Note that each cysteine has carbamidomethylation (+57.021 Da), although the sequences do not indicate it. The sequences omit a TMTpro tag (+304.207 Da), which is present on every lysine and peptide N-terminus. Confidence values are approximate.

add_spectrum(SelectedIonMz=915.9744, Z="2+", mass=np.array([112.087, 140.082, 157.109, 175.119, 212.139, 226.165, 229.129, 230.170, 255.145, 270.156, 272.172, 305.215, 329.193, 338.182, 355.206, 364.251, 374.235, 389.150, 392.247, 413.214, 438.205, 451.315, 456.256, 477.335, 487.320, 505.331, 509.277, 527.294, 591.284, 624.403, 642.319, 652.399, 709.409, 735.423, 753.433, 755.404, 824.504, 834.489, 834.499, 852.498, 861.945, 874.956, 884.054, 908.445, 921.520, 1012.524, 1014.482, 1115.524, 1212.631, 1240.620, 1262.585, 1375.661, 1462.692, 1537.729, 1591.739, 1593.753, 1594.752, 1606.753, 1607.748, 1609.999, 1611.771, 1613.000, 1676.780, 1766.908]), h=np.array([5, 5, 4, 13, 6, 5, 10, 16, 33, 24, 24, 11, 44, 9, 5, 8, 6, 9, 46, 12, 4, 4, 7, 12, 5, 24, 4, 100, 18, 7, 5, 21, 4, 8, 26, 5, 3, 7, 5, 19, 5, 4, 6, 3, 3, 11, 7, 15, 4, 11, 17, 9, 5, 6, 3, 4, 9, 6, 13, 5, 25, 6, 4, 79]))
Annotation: {"y1": 175.12, "y2": 272.17, "b1": 392.25, "b2": 505.33, "b3": 652.40, "y1-H2O": 157.11, "y2-NH3": 255.15, "y3-CH4SO": 355.21, "y4-CH4SO": 456.26, "y5-CH4SO": 527.29, "y6-CH4SO": 642.32, "y7-CH4SO": 755.40, "b2-H2O": 487.32, "b5-H2O": 834.50, "a1": 364.25, "a2": 477.34, "a3": 624.40, "internal CLD": 389.15, "R-NH3 immonium": 112.09, "intact tag": 305.22}
Hits:
1) SIFTVCLDATM[+15.9949]PR: very high
PTMs: oxidation on M11 | Precursor mass error: +0.1 ppm | Protein: Carnitine O-acetyltransferase (CRAT, P43155) | Residues: 282-294 | Taxon: Homo sapiens | Order not fixed by the main ion series: T4-M11

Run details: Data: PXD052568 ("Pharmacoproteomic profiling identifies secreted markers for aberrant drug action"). The sample analysed here came from Homo sapiens. The sample was digested using trypsin.